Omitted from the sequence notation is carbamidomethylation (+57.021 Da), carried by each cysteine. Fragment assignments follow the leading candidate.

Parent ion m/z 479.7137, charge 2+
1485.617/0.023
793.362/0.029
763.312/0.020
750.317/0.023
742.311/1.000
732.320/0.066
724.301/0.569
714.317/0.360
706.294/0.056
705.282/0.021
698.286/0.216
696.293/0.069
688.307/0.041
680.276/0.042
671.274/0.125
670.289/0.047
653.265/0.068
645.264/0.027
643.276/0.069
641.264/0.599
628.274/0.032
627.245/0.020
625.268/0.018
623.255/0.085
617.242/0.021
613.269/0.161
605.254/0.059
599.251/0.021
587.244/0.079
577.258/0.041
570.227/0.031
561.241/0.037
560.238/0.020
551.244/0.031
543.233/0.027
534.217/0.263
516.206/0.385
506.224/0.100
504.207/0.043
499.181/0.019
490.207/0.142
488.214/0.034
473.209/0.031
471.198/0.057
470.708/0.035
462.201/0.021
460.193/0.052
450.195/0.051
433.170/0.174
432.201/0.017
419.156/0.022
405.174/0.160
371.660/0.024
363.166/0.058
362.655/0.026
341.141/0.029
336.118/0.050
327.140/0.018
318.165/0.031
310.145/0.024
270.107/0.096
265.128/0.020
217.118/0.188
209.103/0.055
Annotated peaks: y2 = 217.12, y3 = 318.17, y6 = 653.27, y7 = 750.32, b2 = 209.10, b6 = 641.26, b7 = 742.31, b7++ = 371.66, y7-H2O = 732.32, b5-H2O = 460.19, b6-H2O = 623.26, b7-H2O = 724.30, b7-H2O++ = 362.66, a6 = 613.27, a7 = 714.32, parent-H2O++ = 470.71, parent-NH3++ = 471.20, int(PGD) = 270.11, int(GDY) = 336.12, int(APGD) = 341.14, int(PGDY) = 433.17, int(PGDYT) = 534.22
Peptide: HAPGDYTPT
Conf.: good
Elemental formula: C42H59N11O15
Error: -6.6 ppm
Share of listed intensity explained: 63%
Backbone bonds with an ion: 4 of 8
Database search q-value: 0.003
Neutral mass: 957.413 Da
Stretches of unproven order: H1-A2, G4-Y6, P8-T9

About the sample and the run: Digestion was done with trypsin. The measurements were made on timsTOF Pro.